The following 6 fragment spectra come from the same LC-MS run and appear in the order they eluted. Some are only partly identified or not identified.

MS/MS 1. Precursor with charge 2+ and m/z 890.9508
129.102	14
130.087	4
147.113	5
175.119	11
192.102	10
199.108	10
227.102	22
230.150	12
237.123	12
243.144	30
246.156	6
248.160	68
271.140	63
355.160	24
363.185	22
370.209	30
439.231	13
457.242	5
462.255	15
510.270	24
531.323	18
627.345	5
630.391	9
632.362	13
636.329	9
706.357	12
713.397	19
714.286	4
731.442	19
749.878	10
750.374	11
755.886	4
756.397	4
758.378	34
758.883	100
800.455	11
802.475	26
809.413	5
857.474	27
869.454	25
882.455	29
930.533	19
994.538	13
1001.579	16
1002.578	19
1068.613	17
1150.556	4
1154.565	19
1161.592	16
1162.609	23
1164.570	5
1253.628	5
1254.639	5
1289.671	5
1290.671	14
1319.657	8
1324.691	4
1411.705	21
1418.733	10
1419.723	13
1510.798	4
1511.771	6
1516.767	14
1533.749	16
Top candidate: [Carbamyl]-GGIVSAVC[Carbamidomethyl]HGPAGIVDTK (confidence 80%)
Annotation: [(129.102, "y1-H2O"), (130.087, "y1-NH3"), (147.113, "y1"), (230.150, "y2-H2O"), (243.144, "a3"), (248.160, "y2"), (271.140, "b3"), (363.185, "y3"), (370.209, "b4"), (439.231, "b5-H2O"), (457.242, "b5"), (462.255, "y4"), (510.270, "b6-H2O"), (627.345, "b7"), (632.362, "y6"), (706.357, "y14(2+)"), (755.886, "y15(2+)"), (758.378, "b16-H2O(2+)"), (800.455, "y8"), (857.474, "y9"), (882.455, "p-NH3(2+)"), (994.538, "y10"), (1154.565, "y11"), (1253.628, "y12"), (1254.639, "y12 isotope"), (1319.657, "b14"), (1411.705, "y14"), (1418.733, "b15"), (1533.749, "b16")]

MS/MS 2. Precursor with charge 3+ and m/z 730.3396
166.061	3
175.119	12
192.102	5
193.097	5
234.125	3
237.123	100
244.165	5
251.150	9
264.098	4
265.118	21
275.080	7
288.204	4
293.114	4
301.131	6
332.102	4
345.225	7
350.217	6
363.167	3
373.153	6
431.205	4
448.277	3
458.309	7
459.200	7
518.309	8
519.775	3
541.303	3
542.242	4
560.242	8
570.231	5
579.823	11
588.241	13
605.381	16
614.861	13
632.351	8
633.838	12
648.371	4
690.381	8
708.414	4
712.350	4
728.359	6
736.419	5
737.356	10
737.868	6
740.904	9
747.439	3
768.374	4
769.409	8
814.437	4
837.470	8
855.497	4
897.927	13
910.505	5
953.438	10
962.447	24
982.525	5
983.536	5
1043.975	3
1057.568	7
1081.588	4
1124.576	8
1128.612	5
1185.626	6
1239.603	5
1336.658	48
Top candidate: TYESAYHPDTGETMFILGR picked at isotope +1 (confidence 99%)
Intensity explained: 56%; Bonds covered: 13 of 18; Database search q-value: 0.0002
Annotation: [(175.119, "y1"), (237.123, "a2"), (265.118, "b2"), (293.114, "int(YE)"), (301.131, "int(YH)"), (345.225, "y3"), (458.309, "y4"), (459.200, "int(SAYH)"), (605.381, "y5"), (728.359, "y13-H2O(2+)"), (736.419, "y6"), (737.356, "y13(2+)"), (837.470, "y7"), (897.927, "y16(2+)"), (953.438, "y17-H2O(2+)"), (962.447, "y17(2+)"), (1043.975, "y18(2+)"), (1124.576, "y10"), (1239.603, "y11"), (1336.658, "y12")]

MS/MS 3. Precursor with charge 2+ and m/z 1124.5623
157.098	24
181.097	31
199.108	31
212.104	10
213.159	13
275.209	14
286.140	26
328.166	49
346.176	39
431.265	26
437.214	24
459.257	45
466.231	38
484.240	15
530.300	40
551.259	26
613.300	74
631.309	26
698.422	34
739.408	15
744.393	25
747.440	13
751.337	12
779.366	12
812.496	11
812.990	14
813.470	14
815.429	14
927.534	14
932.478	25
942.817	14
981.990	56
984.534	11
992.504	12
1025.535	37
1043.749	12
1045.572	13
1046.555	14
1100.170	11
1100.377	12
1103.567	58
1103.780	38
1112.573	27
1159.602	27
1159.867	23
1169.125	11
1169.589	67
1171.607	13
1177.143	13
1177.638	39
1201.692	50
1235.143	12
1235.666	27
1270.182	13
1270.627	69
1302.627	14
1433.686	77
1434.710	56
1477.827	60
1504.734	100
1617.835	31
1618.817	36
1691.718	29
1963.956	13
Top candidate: [Carbamidomethyl]-LEPSFIAYTGSPDDFYIKK (confidence 70%)
Annotation: [(275.209, "y2"), (466.231, "b4-H2O"), (484.240, "b4"), (613.300, "b5-H2O"), (631.309, "b5"), (698.422, "y5"), (744.393, "b6"), (815.429, "b7"), (1025.535, "y8"), (1112.573, "y9"), (1169.589, "y10"), (1270.627, "y11"), (1302.627, "b12-H2O"), (1433.686, "y12"), (1504.734, "y13"), (1617.835, "y14")]

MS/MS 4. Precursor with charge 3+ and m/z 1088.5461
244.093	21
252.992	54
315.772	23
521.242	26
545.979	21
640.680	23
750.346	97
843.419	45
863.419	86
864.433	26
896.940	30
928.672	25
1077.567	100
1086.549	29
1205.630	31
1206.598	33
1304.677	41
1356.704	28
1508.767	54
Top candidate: IKSGDVENPENLQDLTGFVQTLLTQMQDK picked at isotope +2 (confidence 40%) or IKSGDVENPEN[Deamidated]LQDLTGFVQTLLTQMQDK picked at isotope +1 (confidence 35%) or IKSGDVENPENLQ[Deamidated]DLTGFVQTLLTQMQDK picked at isotope +1 (confidence 15%)
The extra dalton could be deamidation or an isotope peak.
Annotation for the leading candidate: [(244.093, "int(EN)"), (521.242, "y4"), (750.346, "y6"), (843.419, "b8"), (863.419, "y7"), (896.940, "b17-H2O(2+)"), (1077.567, "y9"), (1205.630, "y10"), (1304.677, "y11"), (1508.767, "y13")]

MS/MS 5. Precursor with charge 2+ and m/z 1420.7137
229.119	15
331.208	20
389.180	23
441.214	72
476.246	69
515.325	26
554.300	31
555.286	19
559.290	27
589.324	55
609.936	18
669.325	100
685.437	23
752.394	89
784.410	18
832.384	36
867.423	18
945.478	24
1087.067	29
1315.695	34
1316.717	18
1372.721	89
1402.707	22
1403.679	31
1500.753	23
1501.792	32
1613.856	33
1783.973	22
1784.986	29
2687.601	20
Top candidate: DLFYEPYQ[Deamidated]GLIQGPGEFAEGLALGVR (confidence 70%) or DLFYEPYQGLIQGPGEFAEGLALGVR picked at isotope +1 (confidence 20%)
The extra dalton could be deamidation or an isotope peak.
Annotation for the leading candidate: [(229.119, "b2"), (331.208, "y3"), (515.325, "y5"), (685.437, "y7"), (1087.067, "y21(2+)"), (1315.695, "y13"), (1372.721, "y14"), (1500.753, "y15"), (1613.856, "y16"), (1783.973, "y18"), (1784.986, "y18 isotope")]

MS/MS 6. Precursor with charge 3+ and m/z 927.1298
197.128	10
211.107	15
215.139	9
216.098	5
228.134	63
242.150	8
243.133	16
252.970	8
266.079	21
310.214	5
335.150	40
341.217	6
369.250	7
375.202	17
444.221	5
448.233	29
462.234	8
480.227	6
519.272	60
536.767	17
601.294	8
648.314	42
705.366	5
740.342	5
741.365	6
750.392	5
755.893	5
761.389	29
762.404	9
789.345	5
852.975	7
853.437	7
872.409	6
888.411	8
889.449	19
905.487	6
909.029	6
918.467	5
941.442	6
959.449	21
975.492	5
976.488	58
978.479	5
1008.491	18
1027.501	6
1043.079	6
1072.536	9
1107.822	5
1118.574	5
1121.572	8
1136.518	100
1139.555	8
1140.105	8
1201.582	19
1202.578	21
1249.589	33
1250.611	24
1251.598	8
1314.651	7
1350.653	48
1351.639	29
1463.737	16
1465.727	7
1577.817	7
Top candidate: VQFSPDDVALELLTLC[Carbamidomethyl]SQLEALC[Carbamidomethyl]R picked at isotope +2 (confidence 99%)
Intensity explained: 71%; Bonds covered: 19 of 23; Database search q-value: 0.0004
Annotation: [(197.128, "int(LT-H2O)"), (211.107, "b2-NH3"), (215.139, "int(LT)"), (216.098, "int(SQ)"), (228.134, "b2"), (242.150, "int(QL)"), (243.133, "int(LE)"), (335.150, "y2"), (375.202, "b3"), (444.221, "b4-H2O"), (448.233, "y3"), (462.234, "b4"), (519.272, "y4"), (648.314, "y5"), (761.389, "y6"), (789.345, "b7"), (853.437, "y14(2+)"), (888.411, "b8"), (889.449, "y7"), (941.442, "b9-H2O"), (959.449, "b9"), (976.488, "y8"), (1072.536, "b10"), (1136.518, "y9"), (1201.582, "b11"), (1202.578, "b11 isotope"), (1249.589, "y10"), (1314.651, "b12"), (1350.653, "y11"), (1463.737, "y12")]

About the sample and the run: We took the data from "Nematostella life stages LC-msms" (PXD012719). The sample analysed here came from Nematostella vectensis. Digestion enzyme: trypsin. Spectra were acquired by HCD fragmentation; the instrument was Q Exactive.